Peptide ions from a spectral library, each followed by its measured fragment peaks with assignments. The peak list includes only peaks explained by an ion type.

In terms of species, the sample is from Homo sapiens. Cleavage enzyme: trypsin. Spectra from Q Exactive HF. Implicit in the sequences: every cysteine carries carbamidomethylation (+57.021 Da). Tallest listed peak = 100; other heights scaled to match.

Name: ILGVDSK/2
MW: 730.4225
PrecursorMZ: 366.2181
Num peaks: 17
72.081 14 imm V
84.081 6 imm K-NH3
86.097 100 imm L/I
129.102 14 y1-H2O
130.086 3 y1-NH3
147.113 9 y1
199.180 35 a2
216.134 3 y2-H2O
227.175 8 b2
234.144 22 y2
272.124 3 internal GVD
349.171 8 y3
359.157 2 internal GVDS
385.209 1 internal LGVD
487.248 2 y5-H2O
505.261 30 y5
618.344 7 y6
ID confidence: 0.99

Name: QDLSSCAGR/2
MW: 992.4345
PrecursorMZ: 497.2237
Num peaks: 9
84.045 8 imm Q-NH3
86.097 100 imm L/I
175.118 13 y1
232.139 11 y2
303.175 14 y3
340.150 7 b3-NH3
463.202 13 y4
550.240 46 y5
637.264 39 y6
ID confidence: 0.99